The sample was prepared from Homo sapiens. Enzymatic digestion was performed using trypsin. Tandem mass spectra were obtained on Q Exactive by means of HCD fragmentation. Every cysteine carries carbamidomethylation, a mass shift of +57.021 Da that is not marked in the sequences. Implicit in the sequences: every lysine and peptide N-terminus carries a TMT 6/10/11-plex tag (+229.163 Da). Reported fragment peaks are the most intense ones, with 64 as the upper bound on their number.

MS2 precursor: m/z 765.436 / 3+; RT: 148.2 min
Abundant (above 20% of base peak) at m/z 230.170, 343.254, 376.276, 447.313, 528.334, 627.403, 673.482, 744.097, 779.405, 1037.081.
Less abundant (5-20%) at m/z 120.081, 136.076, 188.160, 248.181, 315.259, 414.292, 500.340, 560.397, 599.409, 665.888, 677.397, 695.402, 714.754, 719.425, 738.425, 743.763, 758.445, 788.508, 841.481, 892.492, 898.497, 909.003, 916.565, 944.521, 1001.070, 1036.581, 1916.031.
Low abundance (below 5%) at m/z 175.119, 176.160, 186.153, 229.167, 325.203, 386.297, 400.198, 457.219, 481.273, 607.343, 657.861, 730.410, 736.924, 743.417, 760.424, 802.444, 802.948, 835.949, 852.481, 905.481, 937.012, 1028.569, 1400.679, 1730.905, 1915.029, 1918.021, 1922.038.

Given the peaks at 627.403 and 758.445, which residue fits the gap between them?
Gap of 131.042 observed, consistent with residue mass 131.040 for methionine (M).

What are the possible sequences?
LANVMM[Oxidation]GPYRQDLLAK (prob. 0.90)

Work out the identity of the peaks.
{"Y immonium": 136.08, "whole tag": 230.17, "a_1": 315.26, "b_1": 343.25, "y_1": 376.28, "a_2": 386.30, "b_2": 414.29, "y_2": 447.31, "a_3": 500.34, "b_3": 528.33, "y_3": 560.40, "a_4": 599.41, "b_4": 627.40, "y_4": 673.48, "y_10²⁺": 695.40, "precursor-CH4SO³⁺": 744.10, "b_5": 758.45, "y_5": 788.51, "b_6-CH4SO": 841.48, "b_7-CH4SO": 898.50, "b_6": 905.48, "y_6": 916.57}

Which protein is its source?
Vinculin (VCL, P18206), residues 529 to 544.

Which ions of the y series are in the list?
y1, y2, y3, y4, y5, y6 and y10.

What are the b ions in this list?
b1, b2, b3, b4, b5 and b6.

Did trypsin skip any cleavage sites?
Missed after R10; count 1.